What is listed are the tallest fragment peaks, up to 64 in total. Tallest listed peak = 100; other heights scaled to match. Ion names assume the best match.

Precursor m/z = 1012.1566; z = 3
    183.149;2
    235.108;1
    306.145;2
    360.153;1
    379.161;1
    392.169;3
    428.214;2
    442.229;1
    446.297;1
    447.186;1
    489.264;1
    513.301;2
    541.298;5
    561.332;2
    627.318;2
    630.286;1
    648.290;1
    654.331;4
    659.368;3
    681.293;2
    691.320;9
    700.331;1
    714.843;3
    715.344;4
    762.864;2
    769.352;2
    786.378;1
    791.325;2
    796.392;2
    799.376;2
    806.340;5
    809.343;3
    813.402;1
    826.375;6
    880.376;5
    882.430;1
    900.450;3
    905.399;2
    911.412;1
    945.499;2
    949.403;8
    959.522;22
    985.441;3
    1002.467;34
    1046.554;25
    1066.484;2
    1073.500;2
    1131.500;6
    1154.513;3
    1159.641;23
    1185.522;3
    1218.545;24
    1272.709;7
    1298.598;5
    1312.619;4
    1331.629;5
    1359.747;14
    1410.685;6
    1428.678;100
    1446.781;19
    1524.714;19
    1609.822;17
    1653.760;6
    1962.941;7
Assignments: 392.17 -> y3 +C[Carbamidomethyl]GR, 691.32 -> y6 +LAD, 806.34 -> y7 +D, 1002.47 -> y9 +PV, 1131.50 -> y10 +E, 1218.55 -> y11 +S, 1331.63 -> y12 +I, 1428.68 -> y13 +P, 714.84 -> y13²⁺, 428.21 -> b4, 541.30 -> b5 +L, 900.45 -> b8 +PFD, 985.44 -> y9-NH3, 1410.69 -> y13-H2O, 799.38 -> y15-NH3²⁺, 882.43 -> b8-H2O, 513.30 -> a5, 235.11 -> internal-SF, 360.15 -> internal-PFD, 442.23 -> internal-AEQL, 447.19 -> internal-PFDS, 681.29 -> internal-PFDSFS, 715.34 -> y13²⁺ 13C
Putative IDs:
1. VAEQLPFDSFSQASVPISEPVDLADC[Carbamidomethyl]GR (90%)
PTMs: carbamidomethylation on C26 | Elemental formula: C132H204N34O46S | Calculated monoisotopic mass: 3033.4390 Da | Precursor mass error: +3.0 ppm | From protein: Eukaryotic translation initiation factor 3 subunit 7 (PPAR00522_LOCUS16816, A0A7S0YMD9) | Measured neutral mass: 3033.448 Da

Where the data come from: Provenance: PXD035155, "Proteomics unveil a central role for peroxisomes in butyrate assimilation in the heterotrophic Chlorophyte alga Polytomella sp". Biological source: Polytomella sp. SAG 198.80. Recorded for this sample: strain: SAG 198.80; material: cells; medium: HBP medium with butyrate (1 gC/L); time: exponential growth phase. Digestion was done with trypsin. Data were collected on Q Exactive HF.